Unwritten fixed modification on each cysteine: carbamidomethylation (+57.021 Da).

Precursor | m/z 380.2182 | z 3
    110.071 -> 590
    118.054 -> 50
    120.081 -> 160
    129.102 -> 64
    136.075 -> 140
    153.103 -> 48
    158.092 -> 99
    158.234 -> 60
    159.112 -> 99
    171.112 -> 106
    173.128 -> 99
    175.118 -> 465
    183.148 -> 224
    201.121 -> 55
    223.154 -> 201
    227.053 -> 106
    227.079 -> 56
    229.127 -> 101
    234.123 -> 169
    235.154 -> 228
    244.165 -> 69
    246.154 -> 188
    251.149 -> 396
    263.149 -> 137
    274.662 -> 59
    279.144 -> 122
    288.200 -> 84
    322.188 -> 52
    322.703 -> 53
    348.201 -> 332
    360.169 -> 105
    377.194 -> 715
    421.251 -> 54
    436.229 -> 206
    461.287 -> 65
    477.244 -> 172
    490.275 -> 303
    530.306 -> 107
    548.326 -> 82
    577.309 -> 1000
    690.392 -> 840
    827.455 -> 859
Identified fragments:
175.118,y1 +R
246.154,y2 +A
377.194,y3 +M
490.275,y4 +I
577.309,y5 +S
690.392,y6 +L
827.455,y7 +H
158.092,y1-NH3
229.127,y2-NH3
360.169,y3-NH3
171.112,a2
173.128,internal LS-CO
201.121,internal LS
223.154,internal LH-CO
251.149,internal LH
348.201,internal PLH
461.287,internal PLHL
110.071,imm H
Peptide candidates:
#1 TPLHLSIMAR (99%)
PTMs: none
Calculated monoisotopic mass: 1137.6328 Da
Precursor mass error: -0.1 ppm
Bond coverage: 7 of 9
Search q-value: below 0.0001
Protein match: Rabankyrin-5 (Ankfy1, Q810B6)
Residues: 369-378
Protein's organism: Mus musculus

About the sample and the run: The sample material stems from Mus musculus. The sample: strain: Hepa 1-6 syngeneic tumor; material: tumor tissue, formalin-fixed paraffin-embedded. Enzymatic digestion was performed using trypsin. Note that the instrument was Orbitrap Exploris 480.